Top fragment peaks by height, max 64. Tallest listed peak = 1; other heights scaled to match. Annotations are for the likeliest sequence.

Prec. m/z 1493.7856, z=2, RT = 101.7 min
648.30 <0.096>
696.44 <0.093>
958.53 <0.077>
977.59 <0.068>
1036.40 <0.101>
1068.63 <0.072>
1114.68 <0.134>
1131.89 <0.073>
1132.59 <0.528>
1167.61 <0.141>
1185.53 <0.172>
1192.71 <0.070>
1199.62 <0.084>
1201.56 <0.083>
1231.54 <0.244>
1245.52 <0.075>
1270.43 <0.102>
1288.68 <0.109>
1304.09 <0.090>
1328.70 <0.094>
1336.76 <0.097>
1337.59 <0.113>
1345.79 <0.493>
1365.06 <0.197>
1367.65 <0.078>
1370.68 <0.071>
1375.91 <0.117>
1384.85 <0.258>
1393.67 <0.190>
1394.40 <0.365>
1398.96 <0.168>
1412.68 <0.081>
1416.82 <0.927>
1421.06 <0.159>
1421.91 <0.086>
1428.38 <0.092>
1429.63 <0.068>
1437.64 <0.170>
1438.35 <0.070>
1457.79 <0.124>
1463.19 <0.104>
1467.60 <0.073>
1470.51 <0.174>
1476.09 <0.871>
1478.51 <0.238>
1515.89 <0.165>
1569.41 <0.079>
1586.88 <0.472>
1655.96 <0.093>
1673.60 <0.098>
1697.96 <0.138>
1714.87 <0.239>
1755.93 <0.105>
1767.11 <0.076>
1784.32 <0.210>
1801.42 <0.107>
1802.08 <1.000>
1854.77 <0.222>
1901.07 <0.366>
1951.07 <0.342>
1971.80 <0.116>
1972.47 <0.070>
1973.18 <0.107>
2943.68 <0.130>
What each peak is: 1802.08: y18+; 1416.82: y14+; 1132.59: y11+; 1345.79: y13+; 1586.88: y16+; 1901.07: y19+; 1384.85: y29-H2O++; 1231.54: y12+; 1714.87: y17+; 1854.77: b20+; 1365.06: y28++; 1393.67: y29++; 1185.53: b13+; 1437.64: y30++; 1515.89: y15+; 1421.06: b30++; 1167.61: b13-H2O+; 1697.96: y17-NH3+; 1114.68: y11-H2O+; 1971.80: y20+; 1755.93: b19+; 1336.76: y27++; 648.30: y6+; 1328.70: y13-NH3+; 696.44: b8-H2O+; 1428.38: y30-H2O++; 1201.56: y24++; 958.53: y10-H2O+; 1068.63: b12-H2O+; 977.59: y20-H2O++
Proposed sequence: ISGGPSSQITSAVSQAVANVRPGSSPAVYAK
Assignment confidence: secure, 99%
Mods: none | Elemental formula: C128H212N38O44 | Monoisotopic mass: 2985.5520 Da | Mass error: +1.6 ppm | Explained intensity: 60% | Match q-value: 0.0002 | Species: Trichonephila clavipes | Stretches of unproven order: P5-S7, Q8-S11, R21-S25, P26-A30

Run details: The origin of the sample is Trichonephila clavipes. Conditions of this sample: material: dragline silk. Cleavage enzyme: trypsin. Note that the instrument was LTQ Orbitrap. Expect fragment mass errors of up to 0.5 m/z.